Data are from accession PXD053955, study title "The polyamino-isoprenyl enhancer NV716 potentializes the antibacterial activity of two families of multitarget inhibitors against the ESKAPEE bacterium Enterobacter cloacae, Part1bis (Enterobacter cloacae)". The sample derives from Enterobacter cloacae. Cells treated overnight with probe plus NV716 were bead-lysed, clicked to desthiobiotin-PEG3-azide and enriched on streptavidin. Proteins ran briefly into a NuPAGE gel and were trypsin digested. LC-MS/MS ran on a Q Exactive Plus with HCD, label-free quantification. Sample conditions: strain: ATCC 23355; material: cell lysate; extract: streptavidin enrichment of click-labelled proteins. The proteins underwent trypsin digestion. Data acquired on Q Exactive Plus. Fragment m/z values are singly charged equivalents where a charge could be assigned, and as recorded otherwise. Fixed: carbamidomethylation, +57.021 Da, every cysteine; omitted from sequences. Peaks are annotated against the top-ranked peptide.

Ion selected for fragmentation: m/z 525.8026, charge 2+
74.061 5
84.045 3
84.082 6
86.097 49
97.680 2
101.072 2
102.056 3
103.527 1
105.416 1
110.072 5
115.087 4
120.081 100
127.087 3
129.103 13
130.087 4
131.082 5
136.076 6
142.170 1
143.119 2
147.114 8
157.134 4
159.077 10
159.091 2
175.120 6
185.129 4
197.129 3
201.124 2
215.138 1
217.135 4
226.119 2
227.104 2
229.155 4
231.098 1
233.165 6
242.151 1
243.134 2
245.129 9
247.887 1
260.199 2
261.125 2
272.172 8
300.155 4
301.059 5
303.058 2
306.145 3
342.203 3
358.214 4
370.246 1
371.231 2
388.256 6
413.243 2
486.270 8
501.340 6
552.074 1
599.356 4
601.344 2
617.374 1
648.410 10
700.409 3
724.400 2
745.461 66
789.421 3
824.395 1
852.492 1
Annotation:
147.114  y1
260.199  y2
388.256  y3
501.340  y4
648.410  y5
745.461  y6
159.077  b2
306.145  b3
129.103  y1-H2O
130.087  y1-NH3
370.246  y3-H2O
371.231  y3-NH3
74.061  a1
131.082  a2
217.135  FP-CO internal
242.151  IQ internal
245.129  FP internal
358.214  PFI internal
486.270  PFIQ internal
599.356  PFIQL internal
84.045  immonium Q-NH3
84.082  immonium K-NH3
86.097  immonium L/I
101.072  immonium Q
120.081  immonium F
Possible sequences:
- TGFPFIQLK - 0.99
Mods: none
Molecular formula: C52H79N11O12
Mass error: -0.3 ppm
Matched intensity: 75%
Cleavages seen: 7 of 8
Order not shown by the fragments: T1-G2